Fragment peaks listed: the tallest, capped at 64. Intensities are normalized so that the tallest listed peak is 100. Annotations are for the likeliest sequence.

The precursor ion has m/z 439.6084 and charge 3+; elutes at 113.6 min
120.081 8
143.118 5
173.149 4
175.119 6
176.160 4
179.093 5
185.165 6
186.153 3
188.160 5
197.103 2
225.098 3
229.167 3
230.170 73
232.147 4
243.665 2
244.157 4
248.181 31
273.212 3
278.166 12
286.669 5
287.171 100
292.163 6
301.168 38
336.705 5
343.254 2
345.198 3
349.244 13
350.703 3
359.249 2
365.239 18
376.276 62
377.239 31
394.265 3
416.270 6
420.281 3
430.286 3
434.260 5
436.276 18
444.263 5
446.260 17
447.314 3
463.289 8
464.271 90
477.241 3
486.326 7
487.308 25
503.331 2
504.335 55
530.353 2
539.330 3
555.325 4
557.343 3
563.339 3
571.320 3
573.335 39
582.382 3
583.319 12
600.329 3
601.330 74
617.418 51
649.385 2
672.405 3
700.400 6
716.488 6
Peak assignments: 376.276: y1 | 504.335: y2 | 617.418: y3 | 716.488: y4 | 377.239: b1 | 464.271: b2 | 601.330: b3 | 301.168: b3 2+ | 700.400: b4 | 350.703: b4 2+ | 359.249: y1-NH3 | 486.326: y2-H2O | 487.308: y2-NH3 | 244.157: y2-NH3 2+ | 446.260: b2-H2O | 583.319: b3-H2O | 292.163: b3-H2O 2+ | 349.244: a1 | 436.276: a2 | 573.335: a3 | 672.405: a4 | 197.103: int SH-CO | 225.098: int SH | 120.081: Imm-F | 230.170: tag ion
Likeliest peptide: (tmt)-FSHVLQK(tmt) (99%)
Chemical formula: C56[13C]8H103N13[15N]2O14
Precursor mass error: +1.2 ppm
Share of listed intensity explained: 69%
Bond coverage: 6 of 6
Protein match: Brefeldin A-inhibited guanine nucleotide-exchange protein 2 (ARFGEF2, Q9Y6D5)
Position in protein: 366-372
Organism: Homo sapiens
Observed mass: 1315.803 Da
Residues the ladder does not order: none

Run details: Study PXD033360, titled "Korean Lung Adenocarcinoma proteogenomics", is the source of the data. The sample was prepared from Homo sapiens. Sample conditions: material: lung tissue; clinical group: never-smoker lung adenocarcinoma without EGFR or ALK alteration; extract: tryptic peptides, high-pH reversed-phase fraction, global proteome; fraction: 1. Enzymatic digestion was performed using trypsin. The peptide ions were fragmented by HCD; the mass spectrometer was Q Exactive.